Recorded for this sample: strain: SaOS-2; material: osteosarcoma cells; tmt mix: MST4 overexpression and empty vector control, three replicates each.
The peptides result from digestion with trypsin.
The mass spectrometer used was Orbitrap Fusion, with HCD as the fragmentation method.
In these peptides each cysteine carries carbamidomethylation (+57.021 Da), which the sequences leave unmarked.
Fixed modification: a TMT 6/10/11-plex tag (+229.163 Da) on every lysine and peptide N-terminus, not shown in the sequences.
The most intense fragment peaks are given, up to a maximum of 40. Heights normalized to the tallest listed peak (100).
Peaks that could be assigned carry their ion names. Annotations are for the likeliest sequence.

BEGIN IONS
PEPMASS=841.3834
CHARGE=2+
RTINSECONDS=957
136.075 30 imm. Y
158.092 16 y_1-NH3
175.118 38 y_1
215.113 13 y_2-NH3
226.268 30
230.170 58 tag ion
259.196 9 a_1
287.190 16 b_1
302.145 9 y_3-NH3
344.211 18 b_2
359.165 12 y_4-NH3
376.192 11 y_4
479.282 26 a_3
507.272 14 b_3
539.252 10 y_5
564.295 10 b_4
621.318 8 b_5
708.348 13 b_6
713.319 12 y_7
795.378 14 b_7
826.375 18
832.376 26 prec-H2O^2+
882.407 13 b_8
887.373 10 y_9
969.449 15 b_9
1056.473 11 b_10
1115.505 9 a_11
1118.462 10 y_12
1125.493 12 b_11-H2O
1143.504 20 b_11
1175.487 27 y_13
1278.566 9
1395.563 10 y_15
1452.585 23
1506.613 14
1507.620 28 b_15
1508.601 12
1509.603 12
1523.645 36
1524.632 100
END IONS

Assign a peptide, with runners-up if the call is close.
GGYGGSSSSSSYGSGR (99%)